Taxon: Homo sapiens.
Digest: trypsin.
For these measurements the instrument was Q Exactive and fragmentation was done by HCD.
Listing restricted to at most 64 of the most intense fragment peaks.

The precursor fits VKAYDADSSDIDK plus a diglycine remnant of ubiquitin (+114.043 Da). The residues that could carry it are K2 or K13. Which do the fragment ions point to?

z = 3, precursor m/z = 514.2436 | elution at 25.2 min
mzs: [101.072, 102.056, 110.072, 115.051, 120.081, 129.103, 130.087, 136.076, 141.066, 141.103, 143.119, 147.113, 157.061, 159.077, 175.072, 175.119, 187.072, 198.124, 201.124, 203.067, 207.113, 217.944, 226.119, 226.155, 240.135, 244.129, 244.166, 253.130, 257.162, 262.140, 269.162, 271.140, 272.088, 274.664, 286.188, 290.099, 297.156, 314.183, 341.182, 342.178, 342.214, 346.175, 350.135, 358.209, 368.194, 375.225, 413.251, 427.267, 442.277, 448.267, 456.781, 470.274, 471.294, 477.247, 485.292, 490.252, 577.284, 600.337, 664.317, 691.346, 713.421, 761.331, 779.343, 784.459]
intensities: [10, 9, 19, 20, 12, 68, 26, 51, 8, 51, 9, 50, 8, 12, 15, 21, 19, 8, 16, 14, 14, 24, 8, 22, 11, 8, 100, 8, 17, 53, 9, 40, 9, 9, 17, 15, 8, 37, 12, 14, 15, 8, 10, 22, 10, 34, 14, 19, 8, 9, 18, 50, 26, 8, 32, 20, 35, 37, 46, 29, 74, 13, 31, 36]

The answer is K2, corresponding to VK[+114.0429]AYDADSSDIDK. Checked against y1 at 147.113, y2 at 262.140 and y6 at 664.317: K2 fits, no fit for K13.

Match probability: 99%
Fragment matches: 129.103 (y1-18), 130.087 (y1-17), 136.076 (imm Y), 147.113 (y1), 198.124 (b3-18^2), 244.129 (y2-18), 262.140 (y2), 272.088 (int DSS-18), 290.099 (int DSS), 342.214 (b2), 346.175 (b5^2), 350.135 (int AYD), 375.225 (y3), 413.251 (b3), 477.247 (int K[+114.0429]AY), 490.252 (y4), 577.284 (y5), 664.317 (y6), 691.346 (b5), 761.331 (y7-18), 779.343 (y7)